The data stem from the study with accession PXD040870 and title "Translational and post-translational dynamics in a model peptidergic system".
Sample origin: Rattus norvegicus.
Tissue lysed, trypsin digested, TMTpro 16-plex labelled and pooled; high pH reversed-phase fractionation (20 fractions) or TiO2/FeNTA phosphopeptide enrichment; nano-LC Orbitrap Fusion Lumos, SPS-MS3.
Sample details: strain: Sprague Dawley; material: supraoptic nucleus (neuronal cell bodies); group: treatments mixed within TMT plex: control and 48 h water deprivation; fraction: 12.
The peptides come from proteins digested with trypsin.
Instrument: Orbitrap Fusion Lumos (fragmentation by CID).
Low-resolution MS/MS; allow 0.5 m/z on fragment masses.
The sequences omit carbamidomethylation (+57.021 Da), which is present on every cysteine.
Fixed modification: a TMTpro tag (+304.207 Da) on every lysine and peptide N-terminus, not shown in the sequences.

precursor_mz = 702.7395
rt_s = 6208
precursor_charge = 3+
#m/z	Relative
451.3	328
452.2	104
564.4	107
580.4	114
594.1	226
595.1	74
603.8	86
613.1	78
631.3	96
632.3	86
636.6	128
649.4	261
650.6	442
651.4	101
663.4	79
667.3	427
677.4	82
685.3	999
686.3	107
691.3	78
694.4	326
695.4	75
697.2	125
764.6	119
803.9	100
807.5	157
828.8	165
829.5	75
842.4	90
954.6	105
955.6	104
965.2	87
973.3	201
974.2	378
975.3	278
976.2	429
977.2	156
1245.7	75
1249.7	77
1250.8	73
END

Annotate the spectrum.
- y(1) +K, 451.3
- y(2) +E, 580.4
- y(3) +N, 694.4
- y(4) +L, 807.5
- y(8)++, 636.6
- b(7)++, 594.1
- b(8)++ +I, 650.6
- b(11)++ +LNE, 828.8
- y(3)-NH3, 677.4
- a(5), 954.6
- y(1) M+1, 452.2
- y(3) M+1, 695.4

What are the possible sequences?
RPYNFFGILNEK
Confidence: 0.99

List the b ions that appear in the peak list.
b7, b8 and b11.